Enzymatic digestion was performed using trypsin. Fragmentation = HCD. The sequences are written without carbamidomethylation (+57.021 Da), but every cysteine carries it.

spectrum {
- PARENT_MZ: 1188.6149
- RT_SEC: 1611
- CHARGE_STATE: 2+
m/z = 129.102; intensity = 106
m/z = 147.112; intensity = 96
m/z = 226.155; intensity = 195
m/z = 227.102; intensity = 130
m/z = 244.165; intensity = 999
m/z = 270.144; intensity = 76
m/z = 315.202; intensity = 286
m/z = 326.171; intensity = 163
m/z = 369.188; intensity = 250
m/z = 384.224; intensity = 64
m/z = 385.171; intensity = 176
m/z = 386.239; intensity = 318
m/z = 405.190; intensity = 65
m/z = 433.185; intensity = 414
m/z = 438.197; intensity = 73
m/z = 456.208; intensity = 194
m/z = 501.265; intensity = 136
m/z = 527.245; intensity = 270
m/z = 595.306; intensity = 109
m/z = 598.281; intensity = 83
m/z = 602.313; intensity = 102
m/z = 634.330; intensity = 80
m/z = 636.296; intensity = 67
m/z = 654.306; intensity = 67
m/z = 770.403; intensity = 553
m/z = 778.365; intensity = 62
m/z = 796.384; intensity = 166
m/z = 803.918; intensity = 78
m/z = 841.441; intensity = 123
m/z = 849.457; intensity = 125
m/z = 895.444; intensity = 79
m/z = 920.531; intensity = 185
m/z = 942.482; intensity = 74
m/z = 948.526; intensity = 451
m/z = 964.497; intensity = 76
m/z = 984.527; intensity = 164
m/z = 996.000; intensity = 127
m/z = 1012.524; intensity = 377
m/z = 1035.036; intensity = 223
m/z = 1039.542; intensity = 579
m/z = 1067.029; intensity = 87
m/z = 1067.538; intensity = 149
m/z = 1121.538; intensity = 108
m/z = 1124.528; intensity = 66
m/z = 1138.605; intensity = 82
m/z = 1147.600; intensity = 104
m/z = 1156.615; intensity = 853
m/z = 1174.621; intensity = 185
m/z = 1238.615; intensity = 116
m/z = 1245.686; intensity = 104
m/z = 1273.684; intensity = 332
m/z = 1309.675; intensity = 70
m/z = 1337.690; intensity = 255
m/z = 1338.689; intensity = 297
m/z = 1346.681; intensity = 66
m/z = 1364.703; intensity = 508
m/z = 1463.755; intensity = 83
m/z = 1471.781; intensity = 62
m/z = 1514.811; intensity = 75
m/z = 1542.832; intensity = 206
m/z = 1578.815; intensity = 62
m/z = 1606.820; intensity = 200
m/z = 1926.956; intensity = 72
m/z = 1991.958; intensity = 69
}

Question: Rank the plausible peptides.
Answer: {"RM(ox)EPPASKVPEVPTAPATDAAPK": "confident, 99%"}

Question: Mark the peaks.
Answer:
ion	m/z
y_2	244.17
p-CH4SO++	1156.62
y_11	1039.54
y_8	770.40
y_14	1364.70
b_9-CH4SO	948.53
b_3	433.19
b_9	1012.52
b_12-CH4SO	1273.68
y_4	386.24
b_12 M+1	1338.69
y_3	315.20
internal PATDAA	527.25
b_12	1337.69
b_3-CH4SO	369.19
b_15-CH4SO	1542.83
b_15	1606.82
y_2-H2O	226.16
internal PATDA	456.21
b_11-CH4SO	1174.62
internal PATD	385.17
a_9	984.53
internal VPE	326.17
b_21++ M+1	1067.54
y_5	501.27
internal EP	227.10
b_19++	996.00
b_8-CH4SO	849.46
y_9	841.44
b_11	1238.62
internal PEVPTA	595.31
y_1-H2O	129.10
y_6	602.31
y_1	147.11
b_21++	1067.03
y_12	1138.61
y_13++	634.33
b_8-H2O	895.44
b_15++	803.92
internal PTA	270.14
y_10	942.48
y_14-H2O	1346.68
a_3	405.19
internal PASK	384.22
b_14-CH4SO	1471.78